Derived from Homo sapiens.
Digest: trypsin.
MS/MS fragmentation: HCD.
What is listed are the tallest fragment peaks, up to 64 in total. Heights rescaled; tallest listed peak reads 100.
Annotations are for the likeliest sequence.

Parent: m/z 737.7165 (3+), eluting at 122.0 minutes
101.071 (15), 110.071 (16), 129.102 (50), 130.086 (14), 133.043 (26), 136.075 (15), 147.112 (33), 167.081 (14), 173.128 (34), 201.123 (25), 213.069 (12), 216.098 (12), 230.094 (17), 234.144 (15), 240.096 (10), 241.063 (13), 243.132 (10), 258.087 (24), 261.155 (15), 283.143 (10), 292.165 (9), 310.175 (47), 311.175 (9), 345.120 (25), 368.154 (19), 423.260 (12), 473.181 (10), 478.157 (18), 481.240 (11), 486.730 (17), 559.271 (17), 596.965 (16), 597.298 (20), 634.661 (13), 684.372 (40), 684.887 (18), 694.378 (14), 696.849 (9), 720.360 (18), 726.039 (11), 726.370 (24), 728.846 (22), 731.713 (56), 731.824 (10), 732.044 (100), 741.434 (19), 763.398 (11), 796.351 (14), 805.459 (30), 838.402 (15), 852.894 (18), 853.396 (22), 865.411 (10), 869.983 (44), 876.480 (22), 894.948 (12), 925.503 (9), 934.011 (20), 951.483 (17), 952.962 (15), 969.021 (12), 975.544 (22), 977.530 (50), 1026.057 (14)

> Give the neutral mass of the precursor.
Multiplying (m/z − 1.00728) by 3 gives a neutral mass of 2210.128 Da.

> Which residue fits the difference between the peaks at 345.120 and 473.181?
A gap of 128.061 fits glutamine (Q), residue mass 128.059.

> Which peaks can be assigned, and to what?
- y1, 147.112
- y2, 310.175
- y3, 423.260
- y11²⁺, 684.887
- y12²⁺, 741.434
- y13²⁺, 805.459
- y14²⁺, 869.983
- y15²⁺, 934.011
- y16²⁺, 977.530
- y17²⁺, 1026.057
- y17³⁺, 684.372
- b2, 258.087
- b3, 345.120
- b4, 473.181
- b14²⁺, 838.402
- b15²⁺, 894.948
- b16²⁺, 951.483
- y1-H2O, 129.102
- y1-NH3, 130.086
- y2-H2O, 292.165
- y15-NH3²⁺, 925.503
- y16-NH3²⁺, 969.021
- a1, 133.043
- a2, 230.094
- precursor-H2O³⁺, 731.713
- precursor-NH3³⁺, 732.044
- int. SQ, 216.098
- Q immonium, 101.071
- H immonium, 110.071
- Y immonium, 136.075

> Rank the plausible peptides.
* C[+57.0215]PSQEQIQSRPVQHLIYK [99%]